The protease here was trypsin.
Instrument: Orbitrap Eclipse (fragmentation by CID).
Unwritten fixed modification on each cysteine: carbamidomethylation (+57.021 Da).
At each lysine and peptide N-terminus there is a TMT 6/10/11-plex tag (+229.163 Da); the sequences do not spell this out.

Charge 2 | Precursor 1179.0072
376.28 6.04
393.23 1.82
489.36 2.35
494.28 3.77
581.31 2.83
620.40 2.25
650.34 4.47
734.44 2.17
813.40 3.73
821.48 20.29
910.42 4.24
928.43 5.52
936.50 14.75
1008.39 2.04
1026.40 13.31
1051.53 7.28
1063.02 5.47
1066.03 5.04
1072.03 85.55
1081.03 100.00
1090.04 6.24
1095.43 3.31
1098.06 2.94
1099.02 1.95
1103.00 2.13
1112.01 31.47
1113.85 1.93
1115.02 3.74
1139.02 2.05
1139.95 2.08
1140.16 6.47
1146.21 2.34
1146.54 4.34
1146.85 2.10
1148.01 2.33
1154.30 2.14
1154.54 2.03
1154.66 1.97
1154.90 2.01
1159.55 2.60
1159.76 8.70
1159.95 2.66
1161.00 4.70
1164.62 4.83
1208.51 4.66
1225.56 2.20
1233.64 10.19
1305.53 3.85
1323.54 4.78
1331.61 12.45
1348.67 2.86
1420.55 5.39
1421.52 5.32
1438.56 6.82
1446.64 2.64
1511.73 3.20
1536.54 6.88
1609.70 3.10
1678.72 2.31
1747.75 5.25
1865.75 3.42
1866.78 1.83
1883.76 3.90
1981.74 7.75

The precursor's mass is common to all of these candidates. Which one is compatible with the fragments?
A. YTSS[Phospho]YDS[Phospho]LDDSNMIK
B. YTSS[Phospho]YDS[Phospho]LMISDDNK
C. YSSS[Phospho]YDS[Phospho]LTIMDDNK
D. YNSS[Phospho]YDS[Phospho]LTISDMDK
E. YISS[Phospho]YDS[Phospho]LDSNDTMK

A
Matched b and y fragment ions: 18 for A, 11 for B, 3 for C, 4 for D and 3 for E.

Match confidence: secure, 98%
Labelled peaks:
m/z 821.48: y5
m/z 936.50: y6
m/z 1026.40: b6
m/z 1331.61: y9
m/z 1233.64: y9-H3PO4
m/z 1981.74: b14
m/z 1051.53: y7
m/z 1536.54: b10
m/z 1438.56: b10-H3PO4
m/z 376.28: y1
m/z 928.43: b6-H3PO4
m/z 1421.52: b9
m/z 1164.62: y8
m/z 1323.54: b9-H3PO4
m/z 1208.51: b8-H3PO4
m/z 650.34: b4-H3PO4
m/z 1883.76: b14-H3PO4
m/z 494.28: b2
m/z 813.40: b5-H3PO4
m/z 1095.43: b7-H3PO4
m/z 1511.73: y11-H3PO4
m/z 1609.70: y11
m/z 1348.67: y10-H3PO4
m/z 581.31: b3
m/z 1446.64: y10
m/z 489.36: y2
m/z 1678.72: y12-H3PO4
m/z 620.40: y3
m/z 734.44: y4
m/z 1008.39: b6-H2O
m/z 393.23: b1